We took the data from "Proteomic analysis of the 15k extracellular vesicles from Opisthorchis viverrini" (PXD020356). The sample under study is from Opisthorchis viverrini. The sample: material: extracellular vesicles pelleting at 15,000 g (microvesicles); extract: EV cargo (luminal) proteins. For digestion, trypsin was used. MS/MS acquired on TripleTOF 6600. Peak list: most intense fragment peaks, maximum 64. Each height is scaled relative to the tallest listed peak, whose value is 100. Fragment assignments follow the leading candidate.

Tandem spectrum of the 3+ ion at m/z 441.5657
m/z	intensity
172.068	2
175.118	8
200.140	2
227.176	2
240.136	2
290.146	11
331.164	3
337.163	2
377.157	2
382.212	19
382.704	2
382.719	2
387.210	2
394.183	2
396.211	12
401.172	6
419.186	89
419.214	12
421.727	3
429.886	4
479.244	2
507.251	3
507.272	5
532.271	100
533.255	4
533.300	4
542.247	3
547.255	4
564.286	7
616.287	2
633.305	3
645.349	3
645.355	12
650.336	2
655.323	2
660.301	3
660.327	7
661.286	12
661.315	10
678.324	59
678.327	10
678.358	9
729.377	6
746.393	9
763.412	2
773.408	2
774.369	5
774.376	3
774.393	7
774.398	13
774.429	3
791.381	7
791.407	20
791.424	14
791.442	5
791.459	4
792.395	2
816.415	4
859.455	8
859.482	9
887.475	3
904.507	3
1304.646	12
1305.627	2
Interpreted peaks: 532.271 y4; 419.186 y3; 791.424 b8; 645.355 y5; 396.211 b8²⁺; 290.146 y2; 661.315 b7-NH3; 678.327 b7; 175.118 y1; 774.393 b8-NH3; 660.327 b7-H2O; 564.286 b6; 401.172 y3-H2O; 507.272 b5; 816.415 y7; 547.255 b6-NH3; 887.475 b9-NH3; 904.507 b9; 387.210 b8-H2O²⁺; 394.183 b4; 227.176 internal IL; 650.336 a7; 773.408 b8-H2O; 337.163 b3; 377.157 b4-NH3
Possible peptides:
1) QAHGIGNILEDR - near certain, 99%
Modifications: none | Formula: C55H91N19O19 | Share of listed intensity explained: 55% | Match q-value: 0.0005 | From protein: Trematode PH-like domain-containing protein (T265_08367, A0A074Z9A9) | Organism: Opisthorchis viverrini | Measured neutral mass: 1321.675 Da